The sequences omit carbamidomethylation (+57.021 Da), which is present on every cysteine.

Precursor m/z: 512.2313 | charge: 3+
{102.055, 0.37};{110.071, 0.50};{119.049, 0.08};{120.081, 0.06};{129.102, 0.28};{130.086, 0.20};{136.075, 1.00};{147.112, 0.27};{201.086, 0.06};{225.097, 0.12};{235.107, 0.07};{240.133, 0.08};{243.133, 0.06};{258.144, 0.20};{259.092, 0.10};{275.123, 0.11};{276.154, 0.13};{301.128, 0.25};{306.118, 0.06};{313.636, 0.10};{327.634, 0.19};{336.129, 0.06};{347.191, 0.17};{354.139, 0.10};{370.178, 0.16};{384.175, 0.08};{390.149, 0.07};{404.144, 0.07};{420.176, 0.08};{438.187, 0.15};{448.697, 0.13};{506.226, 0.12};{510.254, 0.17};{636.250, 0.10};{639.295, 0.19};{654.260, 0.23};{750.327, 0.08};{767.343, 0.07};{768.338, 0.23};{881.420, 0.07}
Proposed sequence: YHHSEIEEYAEK
Match confidence: 0.99
Not ruled out: none in contention
Mass error: -1.0 ppm
Share of listed intensity explained: 90%
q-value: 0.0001
Source protein: Bm3485 (Bm3485, A0A0H5SAF4)
Protein positions: 1094-1105
Residues the ladder does not order: Y1-H2, S4-E5
Fragment assignments: E immonium at 102.06, H immonium at 110.07, y(1)-18 at 129.10, y(1)-17 at 130.09, Y immonium at 136.08, y(1) at 147.11, internal AE at 201.09, internal HS at 225.10, internal YA at 235.11, internal EI at 243.13, y(2)-18 at 258.14, internal EE at 259.09, internal HH at 275.12, y(2) at 276.15, b(2) at 301.13, b(5)(2+) at 327.63, internal HSE-18 at 336.13, y(3) at 347.19, internal HSE at 354.14, b(6)(2+) at 384.18, b(3)-18 at 420.18, b(3) at 438.19, b(7)(2+) at 448.70, precursor-18(3+) at 506.23, y(4) at 510.25, b(5)-18 at 636.25, y(5) at 639.30, b(5) at 654.26, y(6)-18 at 750.33, b(6) at 767.34, y(6) at 768.34, y(7) at 881.42

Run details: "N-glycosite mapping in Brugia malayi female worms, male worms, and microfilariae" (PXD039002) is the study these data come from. The sample under study is from Brugia malayi. Experimental condition: material: whole worms; time: adult male; treatment: PNGase F deglycosylation in 18O water; extract: total tryptic peptides (no enrichment). The protease here was trypsin. For these measurements the instrument was Q Exactive.